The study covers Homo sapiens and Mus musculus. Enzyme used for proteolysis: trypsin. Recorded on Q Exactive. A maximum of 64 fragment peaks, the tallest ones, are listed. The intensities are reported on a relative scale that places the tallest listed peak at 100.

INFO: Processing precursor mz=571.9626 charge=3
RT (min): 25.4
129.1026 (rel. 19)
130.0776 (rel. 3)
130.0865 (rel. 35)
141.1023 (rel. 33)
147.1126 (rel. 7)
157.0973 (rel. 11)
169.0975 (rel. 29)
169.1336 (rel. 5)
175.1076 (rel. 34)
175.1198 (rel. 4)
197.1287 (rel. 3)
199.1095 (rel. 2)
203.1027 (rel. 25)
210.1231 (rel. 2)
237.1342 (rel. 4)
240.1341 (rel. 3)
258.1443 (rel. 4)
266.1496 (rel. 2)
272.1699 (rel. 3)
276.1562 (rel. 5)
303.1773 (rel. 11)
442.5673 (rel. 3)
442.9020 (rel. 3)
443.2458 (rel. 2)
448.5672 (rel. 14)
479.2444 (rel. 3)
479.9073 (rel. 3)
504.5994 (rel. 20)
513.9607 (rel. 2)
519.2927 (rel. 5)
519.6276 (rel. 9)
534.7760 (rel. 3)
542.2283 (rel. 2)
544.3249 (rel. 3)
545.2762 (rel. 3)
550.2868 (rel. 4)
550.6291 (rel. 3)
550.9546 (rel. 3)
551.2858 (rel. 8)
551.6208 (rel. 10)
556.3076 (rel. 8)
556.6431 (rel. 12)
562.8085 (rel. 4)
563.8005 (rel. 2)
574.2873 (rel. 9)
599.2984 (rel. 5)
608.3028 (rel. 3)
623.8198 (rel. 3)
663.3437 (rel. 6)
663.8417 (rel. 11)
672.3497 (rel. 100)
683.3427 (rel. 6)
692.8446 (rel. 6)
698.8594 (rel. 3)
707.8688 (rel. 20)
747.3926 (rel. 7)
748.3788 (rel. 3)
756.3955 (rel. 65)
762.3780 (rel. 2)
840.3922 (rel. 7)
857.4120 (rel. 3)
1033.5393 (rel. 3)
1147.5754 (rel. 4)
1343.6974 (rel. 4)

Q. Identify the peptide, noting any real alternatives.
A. TTPAPVNQTDREKEK (confidence 0.99)

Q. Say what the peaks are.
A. 672.3497 y_11^2 | 756.3955 y_13^2 | 130.0865 y_1-NH3 | 175.1076 a_2 | 141.1023 PA-CO internal | 169.0975 PA internal | 203.1027 b_2 | 707.8688 y_12^2 | 504.5994 y_13^3 | 129.1026 y_1-H2O | 663.8417 y_11-NH3^2 | 574.2873 y_9^2 | 147.1126 y_1 | 747.3926 y_13-H2O^2 | 663.3437 b_7-H2O | 276.1562 y_2 | 169.1336 PV-CO internal | 258.1443 y_2-H2O | 1343.6974 y_11 | 1147.5754 y_9 | 698.8594 y_12-H2O^2 | 197.1287 PV internal | 623.8198 y_10^2 | 1033.5393 y_8 | 266.1496 PAP internal | 199.1095 TP internal